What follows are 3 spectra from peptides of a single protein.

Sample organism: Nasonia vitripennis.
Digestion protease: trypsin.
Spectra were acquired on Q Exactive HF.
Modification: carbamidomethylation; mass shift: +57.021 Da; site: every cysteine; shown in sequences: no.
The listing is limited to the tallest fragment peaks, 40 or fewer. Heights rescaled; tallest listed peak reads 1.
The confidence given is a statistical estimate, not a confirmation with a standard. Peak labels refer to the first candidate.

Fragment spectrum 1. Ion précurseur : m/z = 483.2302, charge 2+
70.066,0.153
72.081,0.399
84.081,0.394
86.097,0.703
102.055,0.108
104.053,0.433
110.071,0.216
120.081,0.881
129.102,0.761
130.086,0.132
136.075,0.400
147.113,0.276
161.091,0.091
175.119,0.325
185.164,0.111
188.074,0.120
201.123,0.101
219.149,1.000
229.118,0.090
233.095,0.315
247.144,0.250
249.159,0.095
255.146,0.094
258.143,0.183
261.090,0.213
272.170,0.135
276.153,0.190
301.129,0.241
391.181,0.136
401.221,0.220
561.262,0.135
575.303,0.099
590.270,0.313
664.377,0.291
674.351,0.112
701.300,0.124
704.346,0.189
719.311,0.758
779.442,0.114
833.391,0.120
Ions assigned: y(1) +R at 175.119, y(2) +P at 272.170, y(5) +GTC at 590.270, y(6) +E at 719.311, b(2) +FV at 247.144, y(2)-NH3 at 255.146, y(6)-H2O at 701.300, a(2) at 219.149, int(VE-CO) at 201.123, int(VE) at 229.118, imm. P at 70.066, imm. V at 72.081, imm. E at 102.055, imm. F at 120.081
Ranking:
  FVEGTCPR [firm]
Likely co-fragmented peptide: MEEAIDEK (2+, m/z 482.72): y(1) at 147.113, b(2) at 261.090, y(2) at 276.153, y(3) at 391.181, y(5) at 575.303, y(6) at 704.346, y(7) at 833.391

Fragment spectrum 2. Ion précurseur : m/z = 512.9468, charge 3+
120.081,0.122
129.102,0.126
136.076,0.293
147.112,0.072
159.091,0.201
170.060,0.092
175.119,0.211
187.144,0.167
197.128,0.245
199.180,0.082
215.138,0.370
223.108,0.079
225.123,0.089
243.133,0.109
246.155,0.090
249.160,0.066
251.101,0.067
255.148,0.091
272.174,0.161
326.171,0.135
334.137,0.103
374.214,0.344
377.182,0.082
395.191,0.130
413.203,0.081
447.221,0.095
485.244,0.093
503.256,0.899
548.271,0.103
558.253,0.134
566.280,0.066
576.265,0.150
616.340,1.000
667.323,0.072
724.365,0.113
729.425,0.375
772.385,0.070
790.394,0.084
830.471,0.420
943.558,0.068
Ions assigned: y(1) +R at 175.119, y(2) +A at 246.155, y(3) +Q at 374.214, y(4) +E at 503.256, y(5) +L at 616.340, y(6) +L at 729.425, y(7) +T at 830.471, y(8) +I at 943.558, b(2) +EL at 243.133, y(4)-H2O at 485.244, b(2)-H2O at 225.123, b(3)-H2O at 326.171, b(4)-H2O at 413.203, b(5)-H2O at 576.265, b(7)-H2O at 790.394, a(2) at 215.138, int(SY-CO) at 223.108, int(SY) at 251.101, imm. Y at 136.076
Ranking:
  ELTSYITLLEQAR [firm]

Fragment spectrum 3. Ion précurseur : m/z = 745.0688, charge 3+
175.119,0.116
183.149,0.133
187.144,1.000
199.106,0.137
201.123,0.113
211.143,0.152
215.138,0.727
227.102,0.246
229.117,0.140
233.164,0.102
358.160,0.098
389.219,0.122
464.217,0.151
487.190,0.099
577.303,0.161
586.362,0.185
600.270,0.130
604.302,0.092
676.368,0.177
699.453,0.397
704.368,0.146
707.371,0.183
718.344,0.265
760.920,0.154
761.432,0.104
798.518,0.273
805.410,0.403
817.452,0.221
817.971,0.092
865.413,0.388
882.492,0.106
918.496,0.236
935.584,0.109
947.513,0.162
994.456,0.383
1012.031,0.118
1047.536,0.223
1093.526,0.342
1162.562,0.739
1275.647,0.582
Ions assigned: y(1) +R at 175.119, y(5) at 586.362, y(6) +L at 699.453, y(7) +V at 798.518, y(8) +H at 935.584, y(13) 2+ at 760.920, y(14) 2+ +L at 817.452, y(16) 2+ +ME at 947.513, y(17) 2+ +E at 1012.031, y(18) 3+ +P at 707.371, b(2) +IP at 211.143, b(5) +EME at 600.270, b(12) 2+ at 718.344, a(2) at 183.149, int(LED) at 358.160
Ranking:
  IPEMELLEDDLHVLALVQR [firm]
Likely co-fragmented peptide: FIQVESLPLIVEFNQETAR (3+, m/z 745.07): b(3) at 389.219, y(5) at 604.302, y(7) at 865.413, y(8) at 994.456, y(9) at 1093.526

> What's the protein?
Methionine--tRNA ligase, cytoplasmic (100118578, A0A7M7LKN2).

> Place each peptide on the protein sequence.
FVEGTCPR (399-406), IPEMELLEDDLHVLALVQR (667-685), ELTSYITLLEQAR (686-698).

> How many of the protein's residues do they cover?
40 of 968 amino acid residues (4%).